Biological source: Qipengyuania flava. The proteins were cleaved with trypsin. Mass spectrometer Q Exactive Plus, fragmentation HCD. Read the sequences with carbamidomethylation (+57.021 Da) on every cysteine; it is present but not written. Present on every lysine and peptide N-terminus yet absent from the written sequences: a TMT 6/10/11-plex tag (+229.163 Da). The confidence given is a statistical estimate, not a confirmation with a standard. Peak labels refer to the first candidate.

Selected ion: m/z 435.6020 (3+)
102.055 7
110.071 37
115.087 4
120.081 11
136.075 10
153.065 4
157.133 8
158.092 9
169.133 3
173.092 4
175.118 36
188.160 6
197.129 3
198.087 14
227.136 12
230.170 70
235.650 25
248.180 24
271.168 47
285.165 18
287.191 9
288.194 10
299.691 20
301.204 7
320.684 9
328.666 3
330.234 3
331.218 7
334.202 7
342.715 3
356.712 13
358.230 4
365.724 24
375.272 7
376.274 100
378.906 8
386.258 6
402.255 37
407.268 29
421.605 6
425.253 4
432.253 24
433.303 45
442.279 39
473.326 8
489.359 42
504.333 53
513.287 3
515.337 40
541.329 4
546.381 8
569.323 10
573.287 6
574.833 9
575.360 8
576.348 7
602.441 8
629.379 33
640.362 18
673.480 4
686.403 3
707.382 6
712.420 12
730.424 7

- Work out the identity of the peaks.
  376.274,y1
230.170,whole tag
504.333,y3
433.303,y2
515.337,b3
402.255,b2
629.379,b4
712.420,b5-H2O
288.194,y4++
575.360,y4
331.218,b1
730.424,b5

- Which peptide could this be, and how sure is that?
  TAINTAAGK 0.99